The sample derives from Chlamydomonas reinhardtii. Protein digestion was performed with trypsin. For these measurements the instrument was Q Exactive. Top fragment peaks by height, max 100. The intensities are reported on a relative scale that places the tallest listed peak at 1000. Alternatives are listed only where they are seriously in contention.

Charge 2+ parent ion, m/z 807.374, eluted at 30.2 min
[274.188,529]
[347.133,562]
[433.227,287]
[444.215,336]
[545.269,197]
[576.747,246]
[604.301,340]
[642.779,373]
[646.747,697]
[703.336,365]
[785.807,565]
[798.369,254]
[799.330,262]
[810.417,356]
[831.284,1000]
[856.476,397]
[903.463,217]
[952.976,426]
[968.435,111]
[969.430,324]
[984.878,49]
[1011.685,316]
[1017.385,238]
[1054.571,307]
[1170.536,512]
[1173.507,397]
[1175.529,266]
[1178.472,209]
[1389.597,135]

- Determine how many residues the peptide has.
  Number of residues: 14.

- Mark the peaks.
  {"274.188": "y2", "1170.536": "y10", "642.779": "y11++", "703.336": "b7", "604.301": "y5", "798.369": "parent-H2O++", "576.747": "y10-H2O++", "545.269": "b5", "968.435": "y8"}

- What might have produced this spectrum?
  VVMNTTGC(+57.02)FSDQVR [secure]

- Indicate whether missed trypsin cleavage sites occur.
  Missed cleavages: none.

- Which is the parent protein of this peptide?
  glycerol-3-phosphate dehydrogenase (CHLRE_13g577450v5, A0A2K3D061), residues 330 to 343.

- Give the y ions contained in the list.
  y2, y5, y8, y10 and y11.